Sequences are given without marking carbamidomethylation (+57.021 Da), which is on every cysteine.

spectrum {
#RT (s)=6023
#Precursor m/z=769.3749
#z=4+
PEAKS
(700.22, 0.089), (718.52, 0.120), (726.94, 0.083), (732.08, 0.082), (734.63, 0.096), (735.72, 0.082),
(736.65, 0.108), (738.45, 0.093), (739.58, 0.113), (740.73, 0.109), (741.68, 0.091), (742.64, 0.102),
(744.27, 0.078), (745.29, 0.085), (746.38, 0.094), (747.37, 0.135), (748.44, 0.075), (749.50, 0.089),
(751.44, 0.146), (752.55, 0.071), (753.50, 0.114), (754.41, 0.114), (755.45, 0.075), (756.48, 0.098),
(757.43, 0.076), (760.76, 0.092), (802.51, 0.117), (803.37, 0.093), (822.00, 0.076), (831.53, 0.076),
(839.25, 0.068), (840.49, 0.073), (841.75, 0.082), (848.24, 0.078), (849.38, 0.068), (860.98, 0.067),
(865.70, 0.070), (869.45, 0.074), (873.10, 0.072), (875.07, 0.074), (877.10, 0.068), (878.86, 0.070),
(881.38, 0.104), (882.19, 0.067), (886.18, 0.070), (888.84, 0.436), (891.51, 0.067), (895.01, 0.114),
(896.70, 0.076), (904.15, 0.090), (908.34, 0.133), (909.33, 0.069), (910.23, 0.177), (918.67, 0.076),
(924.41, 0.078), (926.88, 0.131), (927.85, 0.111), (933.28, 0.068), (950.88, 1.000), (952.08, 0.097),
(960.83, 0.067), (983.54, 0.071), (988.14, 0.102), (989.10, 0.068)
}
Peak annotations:
* 950.88 = b17-H2O(2+)
* 718.52 = b7
* 802.51 = y13(2+)
* 736.65 = b13(2+)
Suggested sequence: FVPSSLSWYGAYLVNAYPLDMSQYFR (prob. 60%)

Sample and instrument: Sample origin: Mus musculus. Recorded for this sample: material: pulmonary artery smooth muscle cells; treatment: hypoxia. Protein digestion was performed with trypsin. MS/MS acquired on Orbitrap Fusion ETD. Expect fragment mass errors of up to 0.5 m/z.